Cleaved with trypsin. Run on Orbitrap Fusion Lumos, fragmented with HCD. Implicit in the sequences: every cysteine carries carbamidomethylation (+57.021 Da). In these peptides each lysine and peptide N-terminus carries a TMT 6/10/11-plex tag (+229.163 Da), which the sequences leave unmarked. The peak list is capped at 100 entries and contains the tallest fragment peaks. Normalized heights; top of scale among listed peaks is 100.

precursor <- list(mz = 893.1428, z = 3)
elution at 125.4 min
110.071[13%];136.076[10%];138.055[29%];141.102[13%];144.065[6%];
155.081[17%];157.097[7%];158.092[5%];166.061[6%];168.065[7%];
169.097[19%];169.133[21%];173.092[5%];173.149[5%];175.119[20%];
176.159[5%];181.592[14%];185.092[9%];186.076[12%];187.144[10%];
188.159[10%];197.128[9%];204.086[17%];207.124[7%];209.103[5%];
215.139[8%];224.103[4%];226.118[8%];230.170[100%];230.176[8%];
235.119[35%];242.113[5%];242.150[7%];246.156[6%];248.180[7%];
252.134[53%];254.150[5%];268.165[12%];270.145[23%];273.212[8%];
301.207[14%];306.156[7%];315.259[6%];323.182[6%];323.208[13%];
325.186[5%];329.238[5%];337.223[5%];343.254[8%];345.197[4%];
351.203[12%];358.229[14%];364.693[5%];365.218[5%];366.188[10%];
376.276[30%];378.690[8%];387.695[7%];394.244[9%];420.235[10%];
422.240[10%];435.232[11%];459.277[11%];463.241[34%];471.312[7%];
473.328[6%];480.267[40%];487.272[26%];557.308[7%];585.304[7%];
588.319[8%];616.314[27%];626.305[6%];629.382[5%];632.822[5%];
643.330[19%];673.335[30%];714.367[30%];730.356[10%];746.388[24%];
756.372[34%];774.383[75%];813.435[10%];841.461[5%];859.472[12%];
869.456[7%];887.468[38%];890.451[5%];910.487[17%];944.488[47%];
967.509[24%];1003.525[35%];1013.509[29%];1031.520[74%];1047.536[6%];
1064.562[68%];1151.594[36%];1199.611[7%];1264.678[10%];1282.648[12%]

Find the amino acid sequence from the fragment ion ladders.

Precursor m/z = 893.1428, charge = 3+, neutral mass = 2676.407 Da.

Here is the y series, read from the C-terminus and starting from water plus a proton (19.018):
y1 175.119: +156.101 = R
y2 246.156: +71.037 = A
y4 480.267: +234.111 = a mass that would fit A + Y, or F + S, or H + P
y5 643.330: +163.063 = Y
y6 714.367: +71.037 = A
y7 813.435: +99.068 = V
y8 910.487: +97.052 = P
y9 967.509: +57.022 = G
y10 1064.562: +97.053 = P
y11 1151.594: +87.032 = S
y12 1264.678: +113.084 = L/I
MH+ exceeds the last y ion by 1412.74, corresponding to a gap, left open

b fragments, read from the N-terminus, starting with one proton (1.007):
b1 301.207: +300.200 = A with the terminal +229.16
b2 358.229: +57.022 = G
b3 487.272: +129.043 = E
b4 616.314: +129.042 = E
b5 673.335: +57.021 = G
b6 774.383: +101.048 = T
b7 887.468: +113.085 = L/I
b8 944.488: +57.020 = G
b9 1031.520: +87.032 = S
b11 1199.611: +168.091 = a mass that would fit A + P

From b 1199.611, y 1264.678 and the neutral mass: 214.13 = a mass that would fit L/I + T

Putting the steps together: AGEEGTLGS[168.091][214.13]LSPGPVAY[234.111]AR. This is not a full sequence. I and L are not distinguished.

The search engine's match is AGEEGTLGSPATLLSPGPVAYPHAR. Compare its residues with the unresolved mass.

168.091: PA, 168.090 by calculation
214.13: TL, 214.132 by calculation
234.111: PH, 234.112 by calculation
The whole peptide comes to 2676.407 Da, against 2676.407 measured.

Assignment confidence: 99%
Fragment assignments: {"175.119": "y1", "246.156": "y2", "480.267": "y4", "643.330": "y5", "714.367": "y6", "813.435": "y7", "910.487": "y8", "967.509": "y9", "1064.562": "y10", "1151.594": "y11", "1264.678": "y12", "301.207": "b1", "358.229": "b2", "487.272": "b3", "616.314": "b4", "673.335": "b5", "774.383": "b6", "887.468": "b7", "944.488": "b8", "1031.520": "b9", "1199.611": "b11", "158.092": "y1-NH3", "366.188": "y3-NH3", "463.241": "y4-NH3", "626.305": "y5-NH3", "1047.536": "y10-NH3", "756.372": "b6-H2O", "869.456": "b7-H2O", "1013.509": "b9-H2O", "1282.648": "b12-H2O", "273.212": "a1", "459.277": "a3", "588.319": "a4", "746.388": "a6", "859.472": "a7", "1003.525": "a9", "141.102": "int PA-CO", "155.081": "int PG", "157.097": "int SP-CO", "169.097": "int PA", "169.133": "int PV-CO", "173.092": "int AT", "185.092": "int SP", "187.144": "int TL-CO", "197.128": "int PV", "207.124": "int PH-CO", "209.103": "int HA", "215.139": "int TL", "224.103": "int GSP-H2O", "235.119": "int PH", "242.113": "int GSP", "252.134": "int PGP", "254.150": "int GPV", "268.165": "int PVA", "270.145": "int PAT", "306.156": "int PHA", "325.186": "int GPVA", "351.203": "int PGPV", "422.240": "int PGPVA", "585.304": "int PGPVAY", "110.071": "immonium H", "136.076": "immonium Y", "230.170": "tag ion"}